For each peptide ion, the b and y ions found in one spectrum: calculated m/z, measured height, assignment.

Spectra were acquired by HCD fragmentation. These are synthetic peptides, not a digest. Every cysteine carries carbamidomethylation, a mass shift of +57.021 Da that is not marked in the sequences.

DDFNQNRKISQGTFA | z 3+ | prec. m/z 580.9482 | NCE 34
231.061 416 b(2)
237.123 999 y(2)
378.130 157 b(3)
395.193 32 y(4)
492.173 90 b(4)
509.739 15 b(8)^2
566.281 80 b(9)^2
609.797 57 b(10)^2
620.231 39 b(5)
673.826 56 b(11)^2
682.357 27 y(12)^2
702.337 91 b(12)^2
752.861 85 b(13)^2
755.892 79 y(13)^2
890.375 130 b(7)
1018.470 63 b(8)
1131.554 47 b(9)

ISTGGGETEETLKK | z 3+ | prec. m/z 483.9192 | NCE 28
147.113 67 y(1)
201.123 180 b(2)
275.208 56 y(2)
388.292 26 y(3)
424.740 39 y(7)^2
489.261 11 y(8)^2
489.340 57 y(4)
517.772 51 y(9)^2
546.283 190 y(10)^2
574.793 587 y(11)^2
618.382 72 y(5)
625.317 895 y(12)^2
668.833 999 y(13)^2
747.425 72 y(6)
848.472 131 y(7)
977.515 39 y(8)
1034.536 41 y(9)
1062.459 5 b(11)
1091.558 56 y(10)
1148.579 125 y(11)

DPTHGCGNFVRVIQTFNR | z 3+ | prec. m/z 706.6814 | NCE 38
175.119 156 y(1)
213.087 68 b(2)
289.162 18 y(2)
314.135 39 b(3)
436.230 25 y(3)
451.194 22 b(4)
508.215 8 b(5)
517.299 10 y(8)^2
537.278 40 y(4)
566.833 10 y(9)^2
640.367 22 y(10)^2
665.337 70 y(5)
697.389 20 y(11)^2
725.899 111 y(12)^2
778.421 91 y(6)
805.915 180 y(13)^2
834.425 999 y(14)^2
877.489 90 y(7)
902.955 340 y(15)^2
953.479 127 y(16)^2

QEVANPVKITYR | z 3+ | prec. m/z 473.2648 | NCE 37
175.119 227 y(1)
258.108 35 b(2)
338.182 106 y(2)
340.708 85 y(5)^2
357.177 24 b(3)
390.242 38 y(6)^2
428.214 10 b(4)
438.769 372 y(7)^2
495.790 75 y(8)^2
531.309 71 y(9)^2
542.257 36 b(5)
552.314 644 y(4)
580.843 26 y(10)^2
645.364 28 y(11)^2
680.409 999 y(5)
779.477 202 y(6)
876.530 387 y(7)
990.573 47 y(8)
1061.610 26 y(9)

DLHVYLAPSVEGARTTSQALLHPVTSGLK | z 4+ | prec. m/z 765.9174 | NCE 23
147.113 120 y(1)
229.118 43 b(2)
366.177 530 b(3)
419.743 95 y(8)^2
465.246 465 b(4)
548.295 40 b(10)^2
613.015 55 y(18)^3
628.309 221 b(5)
701.419 442 y(7)
741.393 139 b(6)
750.413 505 y(22)^3
774.092 368 y(23)^3
787.417 179 b(22)^3
805.420 42 b(15)^2
811.787 470 y(24)^3
819.768 55 b(23)^3
838.478 163 y(8)
866.141 999 y(25)^3
899.164 358 y(26)^3
934.491 53 b(27)^3
972.186 87 b(28)^3
999.008 80 b(19)^2
1055.550 131 b(20)^2
1112.092 113 b(21)^2
1125.116 309 y(22)^2
1160.635 121 y(23)^2
1217.177 49 y(24)^2

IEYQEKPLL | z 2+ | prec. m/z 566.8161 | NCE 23
132.102 88 y(1)
243.134 999 b(2)
245.186 26 y(2)
342.239 146 y(3)
364.221 16 y(6)^2
396.200 2 b(6)^2
406.197 105 b(3)
444.727 33 b(7)^2
445.753 472 y(7)^2
470.334 120 y(4)
501.269 110 b(8)^2
510.274 48 y(8)^2
534.256 60 b(4)
599.376 217 y(5)
663.298 72 b(5)
727.435 183 y(6)
791.393 38 b(6)
888.446 20 b(7)
890.498 798 y(7)
1001.530 84 b(8)
1019.541 147 y(8)

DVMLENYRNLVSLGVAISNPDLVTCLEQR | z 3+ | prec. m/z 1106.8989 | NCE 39
175.119 648 y(1)
215.103 504 b(2)
303.178 527 y(2)
346.143 369 b(3)
432.220 112 y(3)
459.227 75 b(4)
545.304 142 y(4)
567.285 69 y(9)^2
568.264 100 b(9)^2
588.270 135 b(5)
624.806 190 b(10)^2
674.340 80 b(11)^2
705.335 191 y(5)
806.383 559 y(6)
905.451 319 y(7)
1018.535 888 y(8)
1133.562 206 y(9)
1135.520 138 b(9)
1230.615 999 y(10)
1248.604 228 b(10)
1344.658 218 y(11)
1347.673 338 b(11)
1431.690 474 y(12)
1434.705 132 b(12)
1604.810 156 b(14)
1615.811 115 y(14)

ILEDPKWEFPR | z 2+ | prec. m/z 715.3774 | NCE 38
175.119 84 y(1)
227.175 224 b(2)
272.172 140 y(2)
356.218 21 b(3)
367.685 2 y(5)^2
419.240 240 y(3)
431.732 102 y(6)^2
471.245 34 b(4)
480.259 342 y(7)^2
537.772 17 y(8)^2
548.283 204 y(4)
602.293 22 y(9)^2
658.835 55 y(10)^2
734.362 655 y(5)
862.457 152 y(6)
882.472 8 b(7)
959.510 999 y(7)
1011.515 4 b(8)
1074.537 83 y(8)
1158.583 3 b(9)
1203.579 126 y(9)
1316.663 37 y(10)

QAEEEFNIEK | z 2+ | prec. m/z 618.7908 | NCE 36
147.113 963 y(1)
200.103 367 b(2)
276.155 997 y(2)
329.146 184 b(3)
389.239 719 y(3)
503.282 805 y(4)
650.351 999 y(5)
779.393 693 y(6)
848.342 23 b(7)
908.436 569 y(7)
1037.479 398 y(8)
1090.469 26 b(9)
1108.516 145 y(9)

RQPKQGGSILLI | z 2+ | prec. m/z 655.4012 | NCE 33
132.102 116 y(1)
245.186 450 y(2)
285.167 887 b(2)
476.770 999 b(9)^2
510.315 565 b(4)
533.312 918 b(10)^2
589.854 188 b(11)^2
638.373 233 b(5)
752.416 136 b(7)
839.448 183 b(8)
952.532 562 b(9)
1065.616 641 b(10)

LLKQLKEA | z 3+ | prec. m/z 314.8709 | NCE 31
219.098 97 y(2)
227.175 59 b(2)
347.193 999 y(3)
358.719 288 y(6)^2
415.261 53 y(7)^2
460.277 279 y(4)
483.329 174 b(4)
588.335 270 y(5)
716.430 261 y(6)

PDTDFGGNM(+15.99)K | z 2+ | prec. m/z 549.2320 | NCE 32
147.113 112 y(1)
213.087 999 b(2)
294.148 122 y(2)
314.135 241 b(3)
335.155 8 y(6)^2
408.191 63 y(3)
429.162 441 b(4)
465.213 116 y(4)
522.234 446 y(5)
576.230 70 b(5)
633.251 11 b(6)
669.302 499 y(6)
690.273 29 b(7)
784.329 262 y(7)
885.377 539 y(8)
951.351 10 b(9)
1000.404 583 y(9)

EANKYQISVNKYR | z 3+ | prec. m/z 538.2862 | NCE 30
175.119 140 y(1)
201.087 91 b(2)
233.642 26 y(3)^2
290.664 190 y(4)^2
315.130 27 b(3)
338.182 219 y(2)
340.198 165 y(5)^2
367.677 58 b(6)^2
383.714 422 y(6)^2
424.219 27 b(7)^2
440.256 172 y(7)^2
443.225 26 b(4)
466.277 236 y(3)
467.735 37 b(8)^2
504.285 92 y(8)^2
580.320 999 y(4)
585.817 382 y(9)^2
606.288 85 b(5)
649.864 226 y(10)^2
679.389 480 y(5)
706.886 355 y(11)^2
719.870 12 b(12)^2
734.347 238 b(6)
742.404 122 y(12)^2
766.421 939 y(6)
847.431 41 b(7)
879.505 199 y(7)
934.463 32 b(8)
1007.563 45 y(8)
1033.531 11 b(9)
1170.627 40 y(9)

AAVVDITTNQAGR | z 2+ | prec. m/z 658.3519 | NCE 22
143.081 60 b(2)
175.119 46 y(1)
232.140 148 y(2)
242.150 643 b(3)
303.178 129 y(3)
341.218 328 b(4)
430.733 22 y(8)^2
431.236 79 y(4)
456.245 280 b(5)
537.781 240 y(10)^2
545.279 227 y(5)
569.329 290 b(6)
587.315 232 y(11)^2
622.833 29 y(12)^2
646.327 416 y(6)
670.377 131 b(7)
747.374 996 y(7)
771.425 28 b(8)
860.458 360 y(8)
975.485 999 y(9)
1013.526 45 b(10)
1074.554 555 y(10)
1084.563 80 b(11)
1173.622 29 y(11)